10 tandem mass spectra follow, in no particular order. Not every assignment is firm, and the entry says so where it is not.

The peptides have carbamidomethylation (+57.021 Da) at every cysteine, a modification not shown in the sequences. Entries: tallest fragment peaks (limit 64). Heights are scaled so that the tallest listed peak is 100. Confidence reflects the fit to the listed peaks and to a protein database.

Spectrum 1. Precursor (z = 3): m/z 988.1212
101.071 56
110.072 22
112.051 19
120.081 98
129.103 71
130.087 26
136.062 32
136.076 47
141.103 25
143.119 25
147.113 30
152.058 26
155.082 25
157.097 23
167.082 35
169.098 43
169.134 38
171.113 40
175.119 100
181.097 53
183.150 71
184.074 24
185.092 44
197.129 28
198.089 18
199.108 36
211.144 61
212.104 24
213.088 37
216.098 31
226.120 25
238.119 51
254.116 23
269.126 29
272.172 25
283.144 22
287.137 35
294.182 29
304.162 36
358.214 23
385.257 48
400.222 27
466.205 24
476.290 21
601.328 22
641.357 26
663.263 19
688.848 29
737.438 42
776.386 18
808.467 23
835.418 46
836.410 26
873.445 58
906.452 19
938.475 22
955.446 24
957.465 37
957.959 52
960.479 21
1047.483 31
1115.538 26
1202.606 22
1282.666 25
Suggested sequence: ASQLASS[+79.9663]PLFYEPSSPANGAAPVSS[+79.9663]PLR via the M+1 peak - very weak, 20%; alternatively ASQLASSPLFYEPSS[+79.9663]PANGAAPVSS[+79.9663]PLR via the M+1 peak - very weak, 15%; alternatively ASQLASSPLFYEPS[+79.9663]SPANGAAPVSS[+79.9663]PLR via the M+1 peak - very weak, 5%; alternatively ASQLAS[+79.9663]SPLFYEPSSPANGAAPVSS[+79.9663]PLR via the M+1 peak - very weak, 5%
The doubt is over which residue is modified.
Ion assignments (best match): 175.119 -> y1, 120.081 -> F immonium, 101.071 -> Q immonium, 385.257 -> y3, 136.076 -> Y immonium, 835.418 -> y7, 737.438 -> y7-H3PO4, 287.137 -> b3, 269.126 -> b3-H2O, 400.222 -> b4, 808.467 -> y8-H3PO4, 358.214 -> int PLF, 283.144 -> int PAN, 906.452 -> y8

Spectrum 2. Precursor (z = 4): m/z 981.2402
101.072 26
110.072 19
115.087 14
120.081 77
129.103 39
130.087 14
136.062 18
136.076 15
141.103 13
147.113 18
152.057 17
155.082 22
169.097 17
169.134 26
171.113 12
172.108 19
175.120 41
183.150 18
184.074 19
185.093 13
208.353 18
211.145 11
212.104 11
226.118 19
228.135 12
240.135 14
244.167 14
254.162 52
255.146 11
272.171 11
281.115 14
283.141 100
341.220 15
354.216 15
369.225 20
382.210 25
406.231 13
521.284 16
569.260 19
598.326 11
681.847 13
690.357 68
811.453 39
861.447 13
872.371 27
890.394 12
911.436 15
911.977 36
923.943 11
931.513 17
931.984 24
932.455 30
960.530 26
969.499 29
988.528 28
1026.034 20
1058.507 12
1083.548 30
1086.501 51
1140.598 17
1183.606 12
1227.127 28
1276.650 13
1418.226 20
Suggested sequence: RPPST[+79.9663]PSSPVPGQVSSLDLDTTLQPPTASDGRPQPTR via the M+2 peak - weak, 45%; alternatively RPPS[+79.9663]TPSSPVPGQVSSLDLDTTLQPPTASDGRPQPTR via the M+2 peak - very weak, 20%; alternatively RPPSTPSS[+79.9663]PVPGQVSSLDLDTTLQPPTASDGRPQPTR via the M+2 peak - very weak, 20%
The doubt is over which residue is modified.
Organism: Neurospora crassa
Ion assignments (best match): 283.141 -> int PGQ, 690.357 -> y13²⁺, 254.162 -> b2, 1086.501 -> b10, 175.120 -> y1, 811.453 -> y7, 911.977 -> y17²⁺, 1083.548 -> y20²⁺, 969.499 -> y18²⁺, 1227.127 -> y23²⁺, 988.528 -> b10-H3PO4, 872.371 -> b8-H2O, 101.072 -> Q immonium, 382.210 -> int VPGQ, 1026.034 -> y19²⁺, 569.260 -> int PPTASD, 521.284 -> b5-H3PO4, 406.231 -> y7²⁺, 681.847 -> y13-NH3²⁺, 861.447 -> y16²⁺, 1276.650 -> y24²⁺, 1183.606 -> y22²⁺, 1058.507 -> a10, 598.326 -> y5

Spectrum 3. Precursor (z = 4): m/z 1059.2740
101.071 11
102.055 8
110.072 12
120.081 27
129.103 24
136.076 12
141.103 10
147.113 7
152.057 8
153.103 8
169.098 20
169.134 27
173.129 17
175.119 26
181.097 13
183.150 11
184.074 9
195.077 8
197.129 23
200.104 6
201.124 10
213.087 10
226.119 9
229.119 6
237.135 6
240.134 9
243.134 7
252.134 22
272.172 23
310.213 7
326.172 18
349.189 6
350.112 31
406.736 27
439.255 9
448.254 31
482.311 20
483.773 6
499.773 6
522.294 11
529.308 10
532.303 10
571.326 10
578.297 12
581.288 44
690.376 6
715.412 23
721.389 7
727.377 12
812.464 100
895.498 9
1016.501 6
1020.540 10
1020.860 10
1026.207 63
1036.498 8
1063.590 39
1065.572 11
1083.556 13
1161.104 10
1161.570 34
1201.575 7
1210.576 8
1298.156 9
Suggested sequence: EKVDLFVHDPSEPAISHAPT[+79.9663]PAPVIETIPAT[+79.9663]PPASSVVR via the M+2 peak - very weak, 25%; alternatively EKVDLFVHDPS[+79.9663]EPAISHAPTPAPVIETIPAT[+79.9663]PPASSVVR via the M+2 peak - very weak, 20%; alternatively EKVDLFVHDPSEPAIS[+79.9663]HAPTPAPVIETIPAT[+79.9663]PPASSVVR via the M+2 peak - very weak, 10%
The doubt is over which residue is modified.
Ion assignments (best match): 812.464 -> y8, 581.288 -> y11²⁺, 1063.590 -> y11-H3PO4, 1161.570 -> y11, 448.254 -> y9-H3PO4²⁺, 350.112 -> int APT[+79.9663], 120.081 -> F immonium, 406.736 -> y8²⁺, 169.134 -> int PV-CO, 175.119 -> y1, 197.129 -> int PV, 715.412 -> y7, 169.098 -> int PA, 173.129 -> int IS-CO, 1083.556 -> b9, 110.072 -> H immonium, 532.303 -> y11-H3PO4²⁺, 141.103 -> int PA-CO, 201.124 -> int IS, 529.308 -> y5-H2O, 213.087 -> int DP, 895.498 -> y9-H3PO4, 439.255 -> int PVIE, 240.134 -> b2-H2O, 102.055 -> a1, 243.134 -> int IE, 310.213 -> int PVI, 237.135 -> int VH, 229.119 -> int DL, 483.773 -> y10-H3PO4²⁺

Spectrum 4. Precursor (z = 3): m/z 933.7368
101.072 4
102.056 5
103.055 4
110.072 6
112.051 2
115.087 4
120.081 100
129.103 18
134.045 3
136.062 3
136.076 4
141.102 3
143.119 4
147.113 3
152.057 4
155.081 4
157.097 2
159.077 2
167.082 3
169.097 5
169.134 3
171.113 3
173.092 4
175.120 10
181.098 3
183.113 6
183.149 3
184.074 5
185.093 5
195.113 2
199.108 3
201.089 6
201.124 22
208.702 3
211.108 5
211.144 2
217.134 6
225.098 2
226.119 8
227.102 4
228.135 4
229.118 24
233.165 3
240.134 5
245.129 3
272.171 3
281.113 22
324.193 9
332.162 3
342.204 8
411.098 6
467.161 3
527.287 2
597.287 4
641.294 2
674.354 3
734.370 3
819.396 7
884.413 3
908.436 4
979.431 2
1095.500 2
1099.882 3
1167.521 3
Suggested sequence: EVLAPFS[+79.9663]MSHTNGRTT[+79.9663]PVDSKFSE via the M+2 peak - very weak, 15%; alternatively EVLAPFSMSHTNGRT[+79.9663]T[+79.9663]PVDSKFSE via the M+2 peak - very weak, 10%; alternatively EVLAPFSMS[+79.9663]HTNGRTT[+79.9663]PVDSKFSE via the M+2 peak - very weak, 10%; alternatively EVLAPFSMSHT[+79.9663]NGRTT[+79.9663]PVDSKFSE via the M+2 peak - very weak, 10%
The doubt is over which residue is modified.
Ion assignments (best match): 120.081 -> F immonium, 229.118 -> b2, 201.124 -> a2, 324.193 -> b3-H2O, 342.204 -> b3, 110.072 -> H immonium, 217.134 -> int PF-CO, 169.097 -> int AP, 211.108 -> b2-H2O, 102.056 -> a1, 908.436 -> y8, 597.287 -> y5, 141.102 -> int AP-CO, 245.129 -> int PF, 674.354 -> int PVDSKF, 1095.500 -> b20-H3PO4²⁺, 225.098 -> int SH

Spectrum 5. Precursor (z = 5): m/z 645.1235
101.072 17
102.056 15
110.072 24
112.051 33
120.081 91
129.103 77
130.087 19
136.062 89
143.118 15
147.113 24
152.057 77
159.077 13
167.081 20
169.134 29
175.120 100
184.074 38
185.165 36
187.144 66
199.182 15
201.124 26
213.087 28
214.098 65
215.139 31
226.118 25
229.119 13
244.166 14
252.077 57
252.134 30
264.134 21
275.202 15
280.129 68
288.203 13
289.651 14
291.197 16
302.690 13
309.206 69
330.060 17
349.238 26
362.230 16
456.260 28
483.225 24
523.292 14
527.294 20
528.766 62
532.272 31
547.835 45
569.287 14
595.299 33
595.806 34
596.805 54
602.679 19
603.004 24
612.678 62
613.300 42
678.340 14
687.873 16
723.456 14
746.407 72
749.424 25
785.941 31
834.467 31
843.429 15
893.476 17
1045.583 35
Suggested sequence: TLGNGTFNPDLGTS[+79.9663]PPPVSNKPGPGPIAPPSR via the M+2 peak - weak, 60%; alternatively TLGNGTFNPDLGT[+79.9663]SPPPVSNKPGPGPIAPPSR via the M+2 peak - very weak, 15%; alternatively TLGNGT[+79.9663]FNPDLGTSPPPVSNKPGPGPIAPPSR via the M+2 peak - very weak, 10%
The doubt is over which residue is modified.
Organism: Neurospora crassa
Ion assignments (best match): 175.120 -> y1, 120.081 -> F immonium, 187.144 -> a2, 1045.583 -> y11, 834.467 -> y17²⁺, 215.139 -> b2, 785.941 -> y16²⁺, 252.134 -> int PGP, 456.260 -> y4, 527.294 -> y5, 687.873 -> y14²⁺, 678.340 -> y20³⁺, 523.292 -> y11²⁺, 244.166 -> a3

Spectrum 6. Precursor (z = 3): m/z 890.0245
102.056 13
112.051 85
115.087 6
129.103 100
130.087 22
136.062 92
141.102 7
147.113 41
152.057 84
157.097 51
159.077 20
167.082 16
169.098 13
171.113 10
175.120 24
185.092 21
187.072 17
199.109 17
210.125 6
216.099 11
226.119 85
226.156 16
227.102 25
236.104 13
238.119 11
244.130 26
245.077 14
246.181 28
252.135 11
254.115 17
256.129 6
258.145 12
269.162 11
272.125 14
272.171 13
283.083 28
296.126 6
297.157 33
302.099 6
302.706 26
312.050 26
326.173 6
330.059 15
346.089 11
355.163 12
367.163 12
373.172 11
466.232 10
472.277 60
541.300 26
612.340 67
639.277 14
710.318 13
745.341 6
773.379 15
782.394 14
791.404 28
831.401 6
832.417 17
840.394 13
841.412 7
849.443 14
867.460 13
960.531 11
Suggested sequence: GVSAPSSTTGVDADDDES[+79.9663]SVAS[+79.9663]PEVK via the M+1 peak - weak, 55%; alternatively GVSAPSSTTGVDADDDESS[+79.9663]VAS[+79.9663]PEVK via the M+1 peak - very weak, 20%
The doubt is over which residue is modified.
Ion assignments (best match): 129.103 -> a2, 226.119 -> b3-H2O, 612.340 -> y6-H3PO4, 472.277 -> y4, 157.097 -> b2, 147.113 -> y1, 297.157 -> b4-H2O, 246.181 -> y2, 244.130 -> b3, 541.300 -> y5-H3PO4, 130.087 -> y1-NH3, 254.115 -> int PSS-H2O, 639.277 -> y5, 272.125 -> int PSS, 710.318 -> y6, 102.056 -> E immonium, 258.145 -> int VSA, 373.172 -> int PSST, 346.089 -> int DDD, 238.119 -> int SAP-H2O, 326.173 -> int PEV, 256.129 -> int SAP, 302.099 -> int DAD

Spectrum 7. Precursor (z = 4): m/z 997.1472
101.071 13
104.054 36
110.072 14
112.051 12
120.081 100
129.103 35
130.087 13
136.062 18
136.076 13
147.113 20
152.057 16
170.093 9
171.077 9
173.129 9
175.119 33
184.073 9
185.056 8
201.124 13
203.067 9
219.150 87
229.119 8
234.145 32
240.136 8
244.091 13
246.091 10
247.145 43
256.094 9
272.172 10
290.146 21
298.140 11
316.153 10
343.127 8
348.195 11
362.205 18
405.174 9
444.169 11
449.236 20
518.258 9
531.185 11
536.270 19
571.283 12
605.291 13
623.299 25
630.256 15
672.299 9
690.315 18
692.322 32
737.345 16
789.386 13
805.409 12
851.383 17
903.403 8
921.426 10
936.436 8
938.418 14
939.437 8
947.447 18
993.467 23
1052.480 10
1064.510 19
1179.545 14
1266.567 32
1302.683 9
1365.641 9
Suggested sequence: FVTSDGTVNMQDS[+79.9663]AIDDEVHMSGDEGDNSNNSSSGASK via the M+1 peak - weak, 50%; alternatively FVTSDGTVNMQDSAIDDEVHMS[+79.9663]GDEGDNSNNSSSGASK via the M+1 peak - very weak, 25%; alternatively FVTS[+79.9663]DGTVNMQDSAIDDEVHMSGDEGDNSNNSSSGASK via the M+1 peak - very weak, 5%; alternatively FVTSDGT[+79.9663]VNMQDSAIDDEVHMSGDEGDNSNNSSSGASK via the M+1 peak - very weak, 5%
The doubt is over which residue is modified.
Organism: Neurospora crassa
Ion assignments (best match): 120.081 -> F immonium, 219.150 -> a2, 247.145 -> b2, 104.054 -> M immonium, 129.103 -> y1-H2O, 234.145 -> y2, 623.299 -> y7, 449.236 -> y5, 147.113 -> y1, 536.270 -> y6, 362.205 -> y4, 690.315 -> b7-H2O, 851.383 -> y9, 737.345 -> y8, 110.072 -> H immonium, 938.418 -> y10, 201.124 -> int VT, 101.071 -> Q immonium, 605.291 -> y7-H2O, 789.386 -> b8-H2O, 130.087 -> y1-NH3, 244.091 -> int QD, 348.195 -> b3, 921.426 -> b9, 1052.480 -> b10, 246.091 -> int NM, 518.258 -> y6-H2O, 203.067 -> int SD, 173.129 -> int VT-CO, 185.056 -> int SD-H2O, 229.119 -> int ID

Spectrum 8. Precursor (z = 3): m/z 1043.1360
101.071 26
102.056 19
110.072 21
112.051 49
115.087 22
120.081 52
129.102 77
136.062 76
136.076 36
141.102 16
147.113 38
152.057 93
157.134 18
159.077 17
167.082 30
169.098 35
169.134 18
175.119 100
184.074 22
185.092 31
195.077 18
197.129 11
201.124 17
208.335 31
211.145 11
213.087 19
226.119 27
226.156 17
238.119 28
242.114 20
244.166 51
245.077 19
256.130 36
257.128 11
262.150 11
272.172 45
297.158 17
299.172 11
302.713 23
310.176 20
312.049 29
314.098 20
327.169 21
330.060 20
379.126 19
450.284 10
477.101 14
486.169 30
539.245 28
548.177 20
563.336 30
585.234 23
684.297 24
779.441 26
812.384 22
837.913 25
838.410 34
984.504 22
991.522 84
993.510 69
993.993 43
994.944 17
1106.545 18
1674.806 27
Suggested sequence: EDSATTS[+79.9663]PGSASPALPSAANQDPDSIEFKR via the M+1 peak - very weak, 20%; alternatively EDSATTSPGSAS[+79.9663]PALPSAANQDPDSIEFKR via the M+1 peak - very weak, 20%; alternatively EDSATTSPGS[+79.9663]ASPALPSAANQDPDSIEFKR via the M+1 peak - very weak, 5%; alternatively EDSATT[+79.9663]SPGSASPALPSAANQDPDSIEFKR via the M+1 peak - very weak, 5%
The doubt is over which residue is modified.
Ion assignments (best match): 175.119 -> y1, 991.522 -> y8, 120.081 -> F immonium, 256.130 -> int ASP, 838.410 -> y15²⁺ isotope, 238.119 -> int ASP-H2O, 1674.806 -> y15, 101.071 -> Q immonium, 779.441 -> y6, 837.913 -> y15²⁺, 327.169 -> int ASPA, 242.114 -> int PGS, 314.098 -> b3-H2O, 102.056 -> a1, 245.077 -> b2, 1106.545 -> y9, 450.284 -> y3

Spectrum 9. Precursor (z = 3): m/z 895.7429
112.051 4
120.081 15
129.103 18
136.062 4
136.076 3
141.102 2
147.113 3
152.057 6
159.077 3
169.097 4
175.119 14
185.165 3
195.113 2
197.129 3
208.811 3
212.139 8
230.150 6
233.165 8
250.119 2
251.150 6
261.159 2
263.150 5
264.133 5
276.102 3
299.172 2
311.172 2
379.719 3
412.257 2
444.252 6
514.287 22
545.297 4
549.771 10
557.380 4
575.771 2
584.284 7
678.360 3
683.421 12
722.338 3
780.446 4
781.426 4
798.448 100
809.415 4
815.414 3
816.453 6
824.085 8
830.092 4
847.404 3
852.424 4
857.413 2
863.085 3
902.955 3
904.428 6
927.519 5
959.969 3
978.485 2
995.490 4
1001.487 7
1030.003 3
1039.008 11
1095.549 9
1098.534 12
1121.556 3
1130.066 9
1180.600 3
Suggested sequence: KTS[+79.9663]ISANTSNFSTAS[+79.9663]PATASRPATR via the M+1 peak - moderate, 65%; alternatively KTS[+79.9663]ISANTSNFS[+79.9663]TASPATASRPATR via the M+1 peak - very weak, 10%; alternatively KTS[+79.9663]ISANTSNFST[+79.9663]ASPATASRPATR via the M+1 peak - very weak, 10%
The doubt is over which residue is modified.
Organism: Neurospora crassa
Ion assignments (best match): 514.287 -> y10²⁺, 120.081 -> F immonium, 175.119 -> y1, 1039.008 -> y21-H3PO4²⁺, 1095.549 -> y22-H3PO4²⁺, 212.139 -> b2-H2O, 444.252 -> y4, 230.150 -> b2, 995.490 -> y20-H3PO4²⁺, 852.424 -> y17-H3PO4²⁺, 959.969 -> y19-H3PO4²⁺, 902.955 -> y18-H3PO4²⁺, 678.360 -> y14-H3PO4²⁺, 379.719 -> y7²⁺, 299.172 -> b3-H3PO4, 412.257 -> b4-H3PO4

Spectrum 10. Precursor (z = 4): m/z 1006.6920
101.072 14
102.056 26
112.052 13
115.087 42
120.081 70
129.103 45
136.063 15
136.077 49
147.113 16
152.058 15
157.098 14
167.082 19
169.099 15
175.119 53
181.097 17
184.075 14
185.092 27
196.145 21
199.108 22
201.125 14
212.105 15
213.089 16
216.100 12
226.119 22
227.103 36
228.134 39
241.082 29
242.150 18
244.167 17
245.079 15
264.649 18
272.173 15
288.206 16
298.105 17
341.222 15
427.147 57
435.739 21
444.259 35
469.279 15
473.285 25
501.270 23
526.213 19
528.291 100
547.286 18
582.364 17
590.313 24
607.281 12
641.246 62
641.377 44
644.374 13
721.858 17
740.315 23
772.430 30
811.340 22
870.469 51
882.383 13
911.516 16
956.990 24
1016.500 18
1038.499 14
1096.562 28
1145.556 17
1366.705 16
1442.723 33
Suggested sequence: unknown

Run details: The sample originates from Neurospora crassa. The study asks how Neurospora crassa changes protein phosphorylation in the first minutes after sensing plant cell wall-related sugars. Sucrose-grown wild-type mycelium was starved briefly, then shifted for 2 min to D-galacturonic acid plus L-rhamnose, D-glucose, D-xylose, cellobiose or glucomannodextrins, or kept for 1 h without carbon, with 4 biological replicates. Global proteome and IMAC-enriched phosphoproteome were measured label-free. Proteolysis: trypsin. Instrument used: Q Exactive.